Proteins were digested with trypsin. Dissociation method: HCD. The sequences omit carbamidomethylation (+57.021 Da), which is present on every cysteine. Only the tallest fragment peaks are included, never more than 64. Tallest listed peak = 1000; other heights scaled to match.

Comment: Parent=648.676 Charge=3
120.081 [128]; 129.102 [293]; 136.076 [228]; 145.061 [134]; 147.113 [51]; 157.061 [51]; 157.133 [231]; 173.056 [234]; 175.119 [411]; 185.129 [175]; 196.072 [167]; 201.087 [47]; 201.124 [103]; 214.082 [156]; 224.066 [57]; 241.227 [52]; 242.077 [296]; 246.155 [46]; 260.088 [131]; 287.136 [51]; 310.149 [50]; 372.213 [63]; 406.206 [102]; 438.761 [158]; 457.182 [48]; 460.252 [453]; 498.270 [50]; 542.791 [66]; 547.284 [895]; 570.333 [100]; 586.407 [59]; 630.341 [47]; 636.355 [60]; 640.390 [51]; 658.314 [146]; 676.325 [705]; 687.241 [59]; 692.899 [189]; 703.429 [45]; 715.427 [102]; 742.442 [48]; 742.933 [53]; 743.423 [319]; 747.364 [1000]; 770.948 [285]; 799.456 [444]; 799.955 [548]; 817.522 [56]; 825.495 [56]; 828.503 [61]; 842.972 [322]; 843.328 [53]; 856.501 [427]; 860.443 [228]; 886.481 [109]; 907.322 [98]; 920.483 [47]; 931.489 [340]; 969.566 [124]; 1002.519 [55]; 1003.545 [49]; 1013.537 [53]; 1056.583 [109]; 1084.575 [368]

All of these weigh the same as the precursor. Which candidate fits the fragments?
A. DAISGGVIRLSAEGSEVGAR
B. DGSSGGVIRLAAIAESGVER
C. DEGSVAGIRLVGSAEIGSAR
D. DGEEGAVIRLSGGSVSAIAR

Answer: B
Matched b and y ions by option: 2 for A, 19 for B, 2 for C and 4 for D.

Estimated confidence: confident, 99%
Peaks accounted for: 175.119: y1 +R; 460.252: y4 +GVE; 547.284: y5 +S; 676.325: y6 +E; 747.364: y7 +A; 860.443: y8 +I; 931.489: y9 +A; 1002.519: y10 +A; 636.355: y12^2 +RL; 692.899: y13^2 +I; 770.948: y15^2 +GV; 799.456: y16^2 +G; 842.972: y17^2 +S; 886.481: y18^2 +S; 173.056: b2 +DG; 260.088: b3 +S; 1013.537: b11; 1084.575: b12 +A; 542.791: b12^2; 287.136: y2-NH3; 658.314: y6-H2O; 242.077: b3-H2O; 406.206: b9-H2O^2; 498.270: b11-H2O^2; 145.061: a2; 1056.583: a12; 157.133: int. LA-CO; 185.129: int. LA; 201.087: int. AE; 799.955: y16^2 isotope